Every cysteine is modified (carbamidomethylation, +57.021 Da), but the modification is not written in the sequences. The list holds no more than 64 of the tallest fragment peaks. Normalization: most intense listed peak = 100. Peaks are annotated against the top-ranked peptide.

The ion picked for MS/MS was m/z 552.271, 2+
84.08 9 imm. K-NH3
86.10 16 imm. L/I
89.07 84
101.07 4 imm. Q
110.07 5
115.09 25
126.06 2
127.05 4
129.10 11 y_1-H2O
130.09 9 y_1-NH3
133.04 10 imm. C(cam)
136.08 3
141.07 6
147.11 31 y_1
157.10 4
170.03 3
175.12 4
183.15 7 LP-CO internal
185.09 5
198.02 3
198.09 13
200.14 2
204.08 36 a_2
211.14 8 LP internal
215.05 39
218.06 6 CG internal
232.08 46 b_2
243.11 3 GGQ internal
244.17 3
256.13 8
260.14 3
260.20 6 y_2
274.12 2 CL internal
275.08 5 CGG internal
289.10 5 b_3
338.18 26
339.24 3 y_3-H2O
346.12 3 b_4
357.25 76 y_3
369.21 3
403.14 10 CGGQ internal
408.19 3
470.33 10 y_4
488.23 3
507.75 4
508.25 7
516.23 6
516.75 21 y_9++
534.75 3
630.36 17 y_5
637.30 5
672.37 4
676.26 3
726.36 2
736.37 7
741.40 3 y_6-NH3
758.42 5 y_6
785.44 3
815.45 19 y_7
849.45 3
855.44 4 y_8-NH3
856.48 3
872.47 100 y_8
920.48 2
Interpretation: ACGGQCLPIK
Certainty: 99%
Modified residues: only the fixed ones; Bond coverage: 9 of 9; From protein: 3'(2'),5'-bisphosphate nucleotidase CysQ (cysQ, A0A6L9JSW5); Location: 135-144; Observed mass: 1102.527 Da; Order taken from the database: none

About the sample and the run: Organism of origin: Photorhabdus laumondii. Cell pellets lysed in deoxycholate buffer, reduced with TCEP, alkylated with chloroacetamide, trypsin digested, desalted on C18 spin columns; nanoLC C18 30 min gradient on Q Exactive Plus, label-free quantification. Protease used: trypsin.